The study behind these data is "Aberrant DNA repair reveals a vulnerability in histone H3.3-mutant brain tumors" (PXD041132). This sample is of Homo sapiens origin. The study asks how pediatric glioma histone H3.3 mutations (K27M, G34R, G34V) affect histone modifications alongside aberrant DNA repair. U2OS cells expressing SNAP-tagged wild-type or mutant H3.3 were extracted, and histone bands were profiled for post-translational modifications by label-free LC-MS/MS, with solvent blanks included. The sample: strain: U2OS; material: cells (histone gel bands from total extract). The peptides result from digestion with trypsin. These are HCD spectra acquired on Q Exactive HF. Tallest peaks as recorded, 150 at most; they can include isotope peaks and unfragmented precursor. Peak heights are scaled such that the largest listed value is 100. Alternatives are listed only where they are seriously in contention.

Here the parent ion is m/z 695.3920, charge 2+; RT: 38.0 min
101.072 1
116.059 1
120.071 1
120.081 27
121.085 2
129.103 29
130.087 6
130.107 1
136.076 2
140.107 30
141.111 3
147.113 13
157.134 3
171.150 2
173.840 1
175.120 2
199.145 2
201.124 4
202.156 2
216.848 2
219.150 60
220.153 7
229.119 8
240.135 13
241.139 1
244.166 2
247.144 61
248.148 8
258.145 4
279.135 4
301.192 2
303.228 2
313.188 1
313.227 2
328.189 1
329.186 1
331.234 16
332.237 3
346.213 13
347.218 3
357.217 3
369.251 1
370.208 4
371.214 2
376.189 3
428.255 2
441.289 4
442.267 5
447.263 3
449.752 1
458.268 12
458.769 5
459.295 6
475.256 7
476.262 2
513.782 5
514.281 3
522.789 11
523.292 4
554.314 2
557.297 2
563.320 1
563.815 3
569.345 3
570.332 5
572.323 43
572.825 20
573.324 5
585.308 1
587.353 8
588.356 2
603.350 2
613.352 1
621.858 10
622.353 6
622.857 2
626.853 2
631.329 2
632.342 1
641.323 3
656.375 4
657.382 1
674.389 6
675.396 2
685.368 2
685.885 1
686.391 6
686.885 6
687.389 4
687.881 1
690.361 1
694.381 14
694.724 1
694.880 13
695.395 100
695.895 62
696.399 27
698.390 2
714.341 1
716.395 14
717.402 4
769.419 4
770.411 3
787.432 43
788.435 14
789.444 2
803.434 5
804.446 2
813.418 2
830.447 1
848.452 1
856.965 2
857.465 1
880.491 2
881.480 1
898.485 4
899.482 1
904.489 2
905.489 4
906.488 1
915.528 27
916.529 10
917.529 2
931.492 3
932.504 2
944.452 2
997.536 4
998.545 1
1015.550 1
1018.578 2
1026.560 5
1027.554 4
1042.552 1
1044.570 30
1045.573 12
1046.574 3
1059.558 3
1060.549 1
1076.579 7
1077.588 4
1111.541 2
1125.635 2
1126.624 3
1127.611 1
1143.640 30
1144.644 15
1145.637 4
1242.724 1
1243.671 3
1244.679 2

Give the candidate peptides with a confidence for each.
{"FVVEKAEQQK[Propionyl]K": "strong"}

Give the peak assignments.
101.072 [imm Q], 120.081 [imm F], 121.085 [imm F M+1], 129.103 [y1-H2O], 130.087 [y1-NH3], 130.107 [y1-H2O M+1], 147.113 [y1], 171.150 [VV-CO internal], 199.145 [VV internal], 201.124 [VE-CO internal], 219.150 [a2], 220.153 [a2 M+1], 229.119 [VE internal], 240.135 [EK-H2O internal], 241.139 [EK-H2O internal M+1], 247.144 [b2], 248.148 [b2 M+1], 258.145 [EK internal], 313.188 [QK[Propionyl] internal], 313.227 [y2-H2O], 328.189 [VVE internal], 329.186 [b6-NH3++], 331.234 [y2], 332.237 [y2 M+1], 346.213 [b3], 347.218 [b3 M+1], 357.217 [VEK internal], 442.267 [y3-NH3], 447.263 [a4], 449.752 [y7-NH3++], 458.268 [y7++], 458.769 [y7++ M+1], 459.295 [y3], 475.256 [b4], 476.262 [b4 M+1], 513.782 [y8-H2O++], 514.281 [y8-H2O++ M+1], 522.789 [y8++], 523.292 [y8++ M+1], 563.320 [y9-H2O++], 563.815 [y9-NH3++], 569.345 [y4-H2O], 570.332 [y4-NH3], 572.323 [y9++], 572.825 [y9++ M+1], 573.324 [y9++ M+2], 587.353 [y4], 588.356 [y4 M+1], 603.350 [b5], 621.858 [y10++], 656.375 [b6-H2O], 657.382 [b6-H2O M+1], 674.389 [b6], 675.396 [b6 M+1], 686.391 [precursor-H2O++], 686.885 [precursor-NH3++], 687.389 [precursor-NH3++ M+1], 695.395 [precursor++], 695.895 [precursor++ M+1], 696.399 [precursor++ M+2], 698.390 [y5-H2O], 716.395 [y5], 717.402 [y5 M+1], 769.419 [y6-H2O], 770.411 [y6-NH3], 787.432 [y6], 788.435 [y6 M+1], 789.444 [y6 M+2], 803.434 [b7], 915.528 [y7], 916.529 [y7 M+1], 917.529 [y7 M+2], 931.492 [b8], 932.504 [b8 M+1], 1026.560 [y8-H2O], 1044.570 [y8], 1045.573 [y8 M+1], 1046.574 [y8 M+2], 1059.558 [b9], 1125.635 [y9-H2O], 1143.640 [y9], 1144.644 [y9 M+1], 1243.671 [b10], 1244.679 [b10 M+1]